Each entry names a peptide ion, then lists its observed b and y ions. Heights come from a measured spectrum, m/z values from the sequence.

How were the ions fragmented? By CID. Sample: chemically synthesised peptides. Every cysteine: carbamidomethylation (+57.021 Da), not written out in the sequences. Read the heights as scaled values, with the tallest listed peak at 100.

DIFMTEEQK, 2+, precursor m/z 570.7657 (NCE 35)
229.118 <24.50> <b2>; 267.132 <0.48> <y4^2>; 275.171 <2.33> <y2>;
376.187 <21.40> <b3>; 383.176 <0.43> <y6^2>; 404.214 <5.50> <y3>;
456.710 <56.79> <y7^2>; 507.227 <15.31> <b4>; 513.252 <1.32> <y8^2>;
533.257 <15.98> <y4>; 608.275 <10.44> <b5>; 634.304 <34.30> <y5>;
737.317 <4.00> <b6>; 765.345 <35.69> <y6>; 866.360 <3.69> <b7>;
912.413 <100.00> <y7>; 994.419 <7.60> <b8>

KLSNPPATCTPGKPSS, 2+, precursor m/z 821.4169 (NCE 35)
242.186 <1.06> <b2>; 290.135 <18.04> <y3>; 329.218 <3.15> <b3>;
405.229 <0.14> <b8^2>; 417.195 <0.22> <y8^2>; 418.230 <4.14> <y4>;
443.261 <10.96> <b4>; 475.251 <2.08> <y5>; 485.245 <0.75> <b9^2>;
503.237 <2.08> <y10^2>; 535.769 <0.06> <b10^2>; 540.314 <4.89> <b5>;
551.763 <1.35> <y11^2>; 572.304 <40.97> <y6>; 584.295 <1.84> <b11^2>;
600.290 <29.10> <y12^2>; 612.806 <0.69> <b12^2>; 637.367 <1.49> <b6>;
657.311 <2.99> <y13^2>; 673.352 <9.97> <y7>; 676.853 <11.47> <b13^2>;
700.827 <2.07> <y14^2>; 708.404 <12.55> <b7>; 725.380 <9.17> <b14^2>;
757.369 <4.92> <y15^2>; 768.896 <10.85> <b15^2>; 809.452 <9.60> <b8>;
833.382 <3.96> <y8>; 934.430 <12.56> <y9>; 969.482 <12.81> <b9>;
1005.467 <3.74> <y10>; 1070.530 <100.00> <b10>; 1102.520 <22.94> <y11>;
1167.583 <3.19> <b11>; 1199.573 <94.09> <y12>; 1224.604 <14.05> <b12>;
1313.615 <8.88> <y13>; 1352.699 <49.66> <b13>; 1400.647 <14.34> <y14>;
1513.732 <3.23> <y15>

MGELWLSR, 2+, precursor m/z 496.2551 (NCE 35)
175.119 <3.91> <y1>; 189.069 <10.66> <b2>; 262.151 <25.39> <y2>;
281.161 <1.09> <y4^2>; 318.112 <38.75> <b3>; 337.703 <1.19> <y5^2>;
375.235 <54.54> <y3>; 402.224 <3.24> <y6^2>; 430.735 <1.06> <y7^2>;
431.196 <35.11> <b4>; 561.314 <100.00> <y4>; 617.275 <21.92> <b5>;
674.398 <53.12> <y5>; 730.359 <15.86> <b6>; 803.441 <19.78> <y6>;
817.391 <4.00> <b7>; 860.462 <43.95> <y7>

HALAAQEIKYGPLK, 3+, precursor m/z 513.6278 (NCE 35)
147.113 <1.74> <y1>; 197.116 <0.58> <b4^2>; 209.103 <23.49> <b2>;
232.634 <1.76> <b5^2>; 260.197 <1.63> <y2>; 289.171 <0.47> <y5^2>;
296.664 <2.28> <b6^2>; 322.187 <5.28> <b3>; 353.218 <4.63> <y6^2>;
357.250 <4.05> <y3>; 361.185 <3.82> <b7^2>; 393.224 <10.85> <b4>;
409.760 <29.37> <y7^2>; 414.271 <10.63> <y4>; 417.727 <0.48> <b8^2>;
464.262 <16.65> <b5>; 474.282 <1.53> <y8^2>; 538.311 <3.25> <y9^2>;
563.306 <3.43> <b10^2>; 573.830 <10.53> <y10^2>; 577.334 <37.23> <y5>;
592.320 <25.10> <b6>; 609.348 <22.34> <y11^2>; 640.343 <1.39> <b12^2>;
665.890 <100.00> <y12^2>; 696.885 <9.47> <b13^2>; 701.409 <61.13> <y13^2>;
705.429 <32.93> <y6>; 721.363 <37.74> <b7>; 818.513 <14.07> <y7>;
834.447 <28.81> <b8>; 947.556 <9.45> <y8>; 962.542 <2.13> <b9>;
1075.615 <1.37> <y9>; 1125.605 <0.27> <b10>; 1146.652 <0.44> <y10>;
1182.627 <0.14> <b11>; 1217.689 <0.29> <y11>

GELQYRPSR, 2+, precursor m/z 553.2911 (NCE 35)
175.119 <3.72> <y1>; 187.071 <3.27> <b2>; 258.156 <0.31> <y4^2>;
262.151 <0.60> <y2>; 300.155 <3.60> <b3>; 339.688 <2.22> <y5^2>;
359.204 <20.34> <y3>; 374.193 <0.32> <b6^2>; 403.717 <2.80> <y6^2>;
422.719 <0.14> <b7^2>; 428.214 <1.17> <b4>; 460.259 <100.00> <y7^2>;
466.235 <0.10> <b8^2>; 515.305 <1.93> <y4>; 524.780 <1.49> <y8^2>;
591.277 <1.38> <b5>; 678.368 <2.53> <y5>; 747.378 <14.90> <b6>;
806.427 <1.32> <y6>; 844.431 <0.31> <b7>; 919.511 <0.38> <y7>;
931.463 <6.40> <b8>

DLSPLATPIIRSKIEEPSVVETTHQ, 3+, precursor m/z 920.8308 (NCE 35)
284.135 <2.30> <y2>; 308.140 <0.36> <y5^2>; 316.150 <3.24> <b3>;
385.183 <1.48> <y3>; 407.209 <0.63> <y7^2>; 413.203 <1.64> <b4>;
486.231 <5.14> <y4>; 499.251 <3.80> <y9^2>; 526.287 <2.33> <b5>;
589.351 <0.51> <b11^2>; 597.324 <10.63> <b6>; 615.273 <4.90> <y5>;
628.294 <0.48> <y11^2>; 684.836 <2.73> <y12^2>; 698.372 <15.43> <b7>;
714.342 <10.56> <y6>; 753.456 <14.34> <b14^2>; 792.399 <2.32> <y14^2>;
795.425 <2.25> <b8>; 813.410 <4.73> <y7>; 817.977 <15.67> <b15^2>;
870.450 <9.55> <y15^2>; 882.499 <25.42> <b16^2>; 900.442 <5.95> <y8>;
926.992 <1.11> <y16^2>; 974.541 <1.51> <b18^2>; 983.534 <2.32> <y17^2>;
997.495 <53.29> <y9>; 1021.593 <2.12> <b10>; 1032.060 <98.82> <y18^2>;
1073.609 <13.74> <b20^2>; 1082.584 <80.63> <y19^2>; 1118.103 <51.99> <y20^2>;
1126.537 <10.40> <y10>; 1174.645 <16.78> <y21^2>; 1177.694 <2.53> <b11>;
1188.655 <2.33> <b22^2>; 1223.171 <100.00> <y22^2>; 1255.580 <10.35> <y11>;
1264.726 <1.88> <b12>; 1266.687 <20.92> <y23^2>; 1307.708 <12.93> <b24^2>;
1323.229 <0.27> <y24^2>; 1368.664 <8.84> <y12>; 1392.821 <1.48> <b13>;
1496.759 <0.29> <y13>; 1505.905 <0.33> <b14>; 1583.791 <0.47> <y14>;
1634.948 <0.55> <b15>; 1739.892 <0.06> <y15>; 1763.990 <0.95> <b16>;
1852.976 <0.05> <y16>

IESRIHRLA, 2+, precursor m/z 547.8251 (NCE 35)
203.139 <0.48> <y2>; 243.134 <4.38> <b2>; 300.179 <0.85> <b5^2>;
305.195 <2.40> <y5^2>; 330.166 <0.55> <b3>; 359.240 <2.92> <y3>;
368.709 <1.94> <b6^2>; 383.246 <2.39> <y6^2>; 426.762 <100.00> <y7^2>;
446.759 <14.51> <b7^2>; 486.267 <5.11> <b4>; 491.283 <5.98> <y8^2>;
496.299 <5.94> <y4>; 503.301 <29.35> <b8^2>; 599.351 <1.58> <b5>;
609.383 <5.63> <y5>; 736.410 <2.63> <b6>; 765.484 <0.60> <y6>;
852.516 <4.70> <y7>; 892.511 <0.67> <b7>